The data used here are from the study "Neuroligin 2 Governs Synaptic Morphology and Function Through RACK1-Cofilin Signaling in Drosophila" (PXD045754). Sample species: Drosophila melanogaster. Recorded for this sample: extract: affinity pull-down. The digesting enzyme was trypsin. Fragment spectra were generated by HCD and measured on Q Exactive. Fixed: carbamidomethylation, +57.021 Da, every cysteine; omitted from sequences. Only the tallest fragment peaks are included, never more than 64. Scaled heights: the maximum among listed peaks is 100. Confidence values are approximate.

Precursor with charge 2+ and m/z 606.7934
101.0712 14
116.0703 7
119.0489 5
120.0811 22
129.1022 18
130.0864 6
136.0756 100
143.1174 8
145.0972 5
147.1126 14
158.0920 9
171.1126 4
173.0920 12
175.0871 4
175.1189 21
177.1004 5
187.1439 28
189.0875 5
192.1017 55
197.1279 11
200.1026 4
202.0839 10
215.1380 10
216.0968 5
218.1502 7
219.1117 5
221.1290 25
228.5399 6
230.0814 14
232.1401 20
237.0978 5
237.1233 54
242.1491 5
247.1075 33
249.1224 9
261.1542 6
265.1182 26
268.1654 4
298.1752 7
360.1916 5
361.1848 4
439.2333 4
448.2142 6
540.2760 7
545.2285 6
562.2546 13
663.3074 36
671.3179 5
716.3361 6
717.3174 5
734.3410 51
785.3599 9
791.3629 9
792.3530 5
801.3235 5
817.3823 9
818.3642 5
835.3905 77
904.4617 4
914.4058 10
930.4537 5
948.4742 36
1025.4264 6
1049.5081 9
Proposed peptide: YTITATNSEGR
Assignment confidence: very likely, 90%
Not ruled out: nothing close
Mods: none
Chemical formula: C50H81N15O20
Calculated mass: 1211.5782 Da
Intensity explained: 64%
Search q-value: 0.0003
Protein's organism: Drosophila melanogaster
Observed mass: 1211.572 Da
Residues the ladder does not order: Y1-T2
Annotated peaks:
| m/z | ion |
|---|---|
| 175.1189 | y1 |
| 232.1401 | y2 |
| 361.1848 | y3 |
| 448.2142 | y4 |
| 562.2546 | y5 |
| 663.3074 | y6 |
| 734.3410 | y7 |
| 835.3905 | y8 |
| 948.4742 | y9 |
| 265.1182 | b2 |
| 158.0920 | y1-NH3 |
| 545.2285 | y5-NH3 |
| 716.3361 | y7-H2O |
| 717.3174 | y7-NH3 |
| 817.3823 | y8-H2O |
| 818.3642 | y8-NH3 |
| 247.1075 | b2-H2O |
| 360.1916 | b3-H2O |
| 237.1233 | a2 |
| 145.0972 | internal TA-CO |
| 173.0920 | internal TA |
| 187.1439 | internal TI-CO |
| 197.1279 | internal TI-H2O |
| 202.0839 | internal NS |
| 215.1380 | internal TI |
| 216.0968 | internal TN |
| 136.0756 | immonium Y |